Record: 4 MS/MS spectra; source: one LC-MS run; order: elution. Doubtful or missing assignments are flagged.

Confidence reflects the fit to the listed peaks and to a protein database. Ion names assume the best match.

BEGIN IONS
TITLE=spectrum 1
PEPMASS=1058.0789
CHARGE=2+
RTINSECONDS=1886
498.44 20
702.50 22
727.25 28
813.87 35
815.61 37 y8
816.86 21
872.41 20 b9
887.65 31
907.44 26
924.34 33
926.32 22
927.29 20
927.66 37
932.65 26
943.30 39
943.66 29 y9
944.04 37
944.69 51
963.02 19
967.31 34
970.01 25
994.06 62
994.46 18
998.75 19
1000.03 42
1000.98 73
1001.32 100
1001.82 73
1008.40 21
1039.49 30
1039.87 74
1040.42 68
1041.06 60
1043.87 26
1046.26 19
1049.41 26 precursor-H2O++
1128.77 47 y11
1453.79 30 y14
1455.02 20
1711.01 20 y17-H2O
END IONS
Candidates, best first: {"VSTVSTSPIDGQKPGTSGLRK": "90%"}
PTMs: none; Calculated monoisotopic mass: 2114.1331 Da

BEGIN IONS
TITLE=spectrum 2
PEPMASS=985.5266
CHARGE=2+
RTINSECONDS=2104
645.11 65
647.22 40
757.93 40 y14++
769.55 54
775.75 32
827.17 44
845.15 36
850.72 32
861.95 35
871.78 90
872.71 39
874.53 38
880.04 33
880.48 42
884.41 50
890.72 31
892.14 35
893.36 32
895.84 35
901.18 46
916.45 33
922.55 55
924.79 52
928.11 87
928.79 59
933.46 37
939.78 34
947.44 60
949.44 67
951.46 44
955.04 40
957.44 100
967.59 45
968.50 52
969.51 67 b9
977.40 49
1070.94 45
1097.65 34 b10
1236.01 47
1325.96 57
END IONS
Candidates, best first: {"VIKDENGNVKLDC[+57.0215]PAIGK": "90%"}
PTMs: carbamidomethylation on C13; Calculated monoisotopic mass: 1969.0303 Da

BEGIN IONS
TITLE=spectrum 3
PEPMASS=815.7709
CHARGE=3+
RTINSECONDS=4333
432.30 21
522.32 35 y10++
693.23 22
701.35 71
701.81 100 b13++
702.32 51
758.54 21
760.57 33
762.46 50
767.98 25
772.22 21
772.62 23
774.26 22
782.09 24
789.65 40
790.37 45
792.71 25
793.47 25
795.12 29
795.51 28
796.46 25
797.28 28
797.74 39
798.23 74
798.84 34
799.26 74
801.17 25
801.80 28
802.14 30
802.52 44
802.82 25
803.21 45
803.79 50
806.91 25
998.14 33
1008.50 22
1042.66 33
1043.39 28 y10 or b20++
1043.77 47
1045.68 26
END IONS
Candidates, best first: {"VMRALGDYLGVKVHAC[+57.0215]VGGTSVR": "60%", "something else": "40%"}

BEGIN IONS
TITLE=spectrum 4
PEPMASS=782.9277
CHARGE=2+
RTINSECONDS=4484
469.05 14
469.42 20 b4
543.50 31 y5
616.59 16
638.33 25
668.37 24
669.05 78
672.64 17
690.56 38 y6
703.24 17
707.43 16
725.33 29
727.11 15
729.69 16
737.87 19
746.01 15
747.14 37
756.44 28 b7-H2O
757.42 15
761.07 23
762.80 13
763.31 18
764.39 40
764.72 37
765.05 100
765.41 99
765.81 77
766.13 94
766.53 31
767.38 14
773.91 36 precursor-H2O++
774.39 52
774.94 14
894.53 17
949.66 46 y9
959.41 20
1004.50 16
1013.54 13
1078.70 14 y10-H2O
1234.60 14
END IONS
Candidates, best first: {"[-17.0265]-QILMFSATFPVTVK": "99%"}
PTMs: cyclisation to pyroglutamate on the N-terminus; Calculated monoisotopic mass: 1563.8371 Da

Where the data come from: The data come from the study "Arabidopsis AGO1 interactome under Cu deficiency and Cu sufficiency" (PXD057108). Species sampled: Arabidopsis thaliana. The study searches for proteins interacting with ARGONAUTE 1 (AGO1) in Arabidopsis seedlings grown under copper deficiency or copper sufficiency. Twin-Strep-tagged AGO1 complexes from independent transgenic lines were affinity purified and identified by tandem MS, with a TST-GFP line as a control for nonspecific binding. Recorded for this sample: strain: Col-0; material: seedlings; time: 12 days growth; extract: Strep-Tactin affinity purification of TST-AGO1 complexes. Proteins were proteolysed with trypsin. Acquisition: CID on Orbitrap Fusion. Expect fragment mass errors of up to 0.5 m/z.